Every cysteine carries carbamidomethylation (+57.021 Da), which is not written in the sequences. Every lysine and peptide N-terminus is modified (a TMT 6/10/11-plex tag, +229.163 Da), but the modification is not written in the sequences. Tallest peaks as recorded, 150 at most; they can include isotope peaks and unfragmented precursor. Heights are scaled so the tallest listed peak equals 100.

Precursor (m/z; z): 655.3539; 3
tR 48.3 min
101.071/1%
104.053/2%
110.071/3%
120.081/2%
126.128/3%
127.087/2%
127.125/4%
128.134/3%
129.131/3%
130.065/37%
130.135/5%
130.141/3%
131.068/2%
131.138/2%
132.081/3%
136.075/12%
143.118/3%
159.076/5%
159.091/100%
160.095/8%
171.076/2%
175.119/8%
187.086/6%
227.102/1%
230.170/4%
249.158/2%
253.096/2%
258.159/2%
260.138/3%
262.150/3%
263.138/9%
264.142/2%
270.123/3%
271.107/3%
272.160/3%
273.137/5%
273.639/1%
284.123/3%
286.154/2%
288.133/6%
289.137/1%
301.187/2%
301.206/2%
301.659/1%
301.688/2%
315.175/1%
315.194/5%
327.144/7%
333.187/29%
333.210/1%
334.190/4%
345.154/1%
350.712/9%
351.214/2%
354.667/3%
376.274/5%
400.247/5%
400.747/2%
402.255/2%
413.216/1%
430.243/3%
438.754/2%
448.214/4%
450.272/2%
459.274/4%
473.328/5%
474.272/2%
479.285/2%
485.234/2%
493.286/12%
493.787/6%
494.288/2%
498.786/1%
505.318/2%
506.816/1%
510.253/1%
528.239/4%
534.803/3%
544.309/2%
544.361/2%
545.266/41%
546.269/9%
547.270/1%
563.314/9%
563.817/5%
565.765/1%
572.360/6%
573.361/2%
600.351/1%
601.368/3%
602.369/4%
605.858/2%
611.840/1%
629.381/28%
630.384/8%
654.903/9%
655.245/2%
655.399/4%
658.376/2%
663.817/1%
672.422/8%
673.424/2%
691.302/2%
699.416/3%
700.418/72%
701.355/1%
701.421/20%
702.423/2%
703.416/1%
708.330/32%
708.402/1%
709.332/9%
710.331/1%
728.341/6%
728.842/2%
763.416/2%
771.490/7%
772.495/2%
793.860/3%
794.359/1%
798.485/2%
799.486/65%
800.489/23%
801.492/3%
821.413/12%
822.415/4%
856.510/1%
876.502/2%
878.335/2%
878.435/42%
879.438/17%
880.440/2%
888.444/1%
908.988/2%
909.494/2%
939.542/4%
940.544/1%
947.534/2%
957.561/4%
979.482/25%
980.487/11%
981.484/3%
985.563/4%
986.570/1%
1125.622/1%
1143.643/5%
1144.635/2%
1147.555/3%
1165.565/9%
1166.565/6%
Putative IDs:
* ATGLGAVWTGIYPDASR (near certain)
Modified residues: only the fixed ones
Calculated monoisotopic mass: 1963.0366 Da
Share of listed intensity explained: 75%
Order not fixed by the main ion series: none
Ion assignments:
m/z 175.119: y1+
m/z 262.150: y2+
m/z 333.187: y3+
m/z 448.214: y4+
m/z 545.266: y5+
m/z 273.137: y5++
m/z 708.330: y6+
m/z 354.667: y6++
m/z 821.413: y7+
m/z 878.435: y8+
m/z 979.482: y9+
m/z 1165.565: y10+
m/z 301.206: b1+
m/z 402.255: b2+
m/z 459.274: b3+
m/z 572.360: b4+
m/z 629.381: b5+
m/z 700.418: b6+
m/z 799.486: b7+
m/z 985.563: b8+
m/z 1143.643: b10+
m/z 315.175: y3-H2O+
m/z 528.239: y5-NH3+
m/z 691.302: y6-NH3+
m/z 1147.555: y10-H2O+
m/z 1125.622: b10-H2O+
m/z 544.361: a4+
m/z 672.422: a6+
m/z 771.490: a7+
m/z 159.076: internal TG
m/z 258.159: internal VW-CO
m/z 260.138: internal WT-CO
m/z 270.123: internal WT-H2O
m/z 272.160: internal TGL
m/z 284.123: internal PDA
m/z 286.154: internal VW
m/z 288.133: internal WT
m/z 327.144: internal WTG-H2O
m/z 345.154: internal WTG
m/z 136.075: immonium Y
m/z 159.091: immonium W
m/z 230.170: intact tag
m/z 126.128: tag reporter
m/z 127.125: tag reporter
m/z 128.134: tag reporter
m/z 129.131: tag reporter
m/z 130.135: tag reporter
m/z 130.141: tag reporter
m/z 131.138: tag reporter
m/z 160.095: immonium W isotope
m/z 273.639: y5++ isotope
m/z 289.137: internal WT isotope
m/z 334.190: y3+ isotope
m/z 546.269: y5+ isotope
m/z 547.270: y5+ 2nd isotope
m/z 573.361: b4+ isotope
m/z 630.384: b5+ isotope
m/z 673.424: a6+ isotope
m/z 701.421: b6+ isotope
m/z 702.423: b6+ 2nd isotope
m/z 709.332: y6+ isotope
m/z 710.331: y6+ 2nd isotope
m/z 772.495: a7+ isotope
m/z 800.489: b7+ isotope
m/z 801.492: b7+ 2nd isotope
m/z 822.415: y7+ isotope
m/z 879.438: y8+ isotope
m/z 880.440: y8+ 2nd isotope
m/z 980.487: y9+ isotope
m/z 981.484: y9+ 2nd isotope
m/z 986.570: b8+ isotope
m/z 1166.565: y10+ isotope

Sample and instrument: Source organism: Oceanidesulfovibrio marinus. The sample: run type: fraction series; strain: CS1; material: cells. Proteins were proteolysed with trypsin. Acquisition details: instrument Q Exactive Plus, fragmentation HCD.